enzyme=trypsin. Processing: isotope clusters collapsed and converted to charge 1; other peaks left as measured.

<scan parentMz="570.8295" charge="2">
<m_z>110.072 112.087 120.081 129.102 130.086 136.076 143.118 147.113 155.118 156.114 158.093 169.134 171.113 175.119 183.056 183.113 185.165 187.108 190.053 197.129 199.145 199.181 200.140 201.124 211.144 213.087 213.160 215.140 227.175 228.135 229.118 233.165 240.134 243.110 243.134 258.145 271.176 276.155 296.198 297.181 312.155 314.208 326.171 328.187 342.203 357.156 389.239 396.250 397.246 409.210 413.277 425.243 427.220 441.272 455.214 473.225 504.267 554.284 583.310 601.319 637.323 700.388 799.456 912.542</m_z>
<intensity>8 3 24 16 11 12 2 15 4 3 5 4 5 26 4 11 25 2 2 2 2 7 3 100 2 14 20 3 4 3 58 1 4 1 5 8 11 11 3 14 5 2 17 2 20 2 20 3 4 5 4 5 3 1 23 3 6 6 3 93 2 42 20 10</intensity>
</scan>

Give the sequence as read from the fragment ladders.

Neutral mass 1139.644 Da (precursor m/z 570.8295, 2+).

y series, reading in from the C-terminus, initial value water plus a proton (19.018):
y1 147.113: +128.095 = K
y2 276.155: +129.042 = E
y3 389.239: +113.084 = L/I
y4 504.267: +115.028 = D
y5 601.319: +97.052 = P
y6 700.388: +99.069 = V
y7 799.456: +99.068 = V
y8 912.542: +113.086 = L/I
Whole peptide (MH+) minus the last y ion: 228.11 = possibly D + L/I, or E + V, or M + P

The b series goes from the N-terminus, and its starting value is a proton (1.007):
b2 229.118: +228.111 = possibly D + L/I, or E + V, or M + P
b3 342.203: +113.085 = L/I
b4 441.272: +99.069 = V

Sequence with mass gaps: <gap 228.111>LVVPDLEK. L stands for leucine or isoleucine, which have the same mass.

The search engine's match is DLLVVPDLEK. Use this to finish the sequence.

DL accounts for the 228.111 gap (calc. 228.111).
Its calculated mass is 1139.644 Da, and the precursor gives 1139.644.

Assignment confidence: 99%
Fragment annotation: 129.102 (y1-H2O), 130.086 (y1-NH3), 147.113 (y1), 169.134 (int. VP-CO), 185.165 (int. LV-CO), 197.129 (int. VP), 199.145 (int. VV), 199.181 (int. LL-CO), 201.124 (a2), 213.087 (int. PD), 213.160 (int. LV), 215.140 (int. LE-CO), 227.175 (int. LL), 229.118 (b2), 243.134 (int. LE), 258.145 (y2-H2O), 276.155 (y2), 296.198 (int. VVP), 312.155 (int. VPD), 314.208 (a3), 326.171 (int. PDL), 342.203 (b3), 389.239 (y3), 413.277 (a4), 425.243 (int. VPDL), 441.272 (b4), 455.214 (int. PDLE), 504.267 (y4), 583.310 (y5-H2O), 601.319 (y5), 700.388 (y6), 799.456 (y7), 912.542 (y8)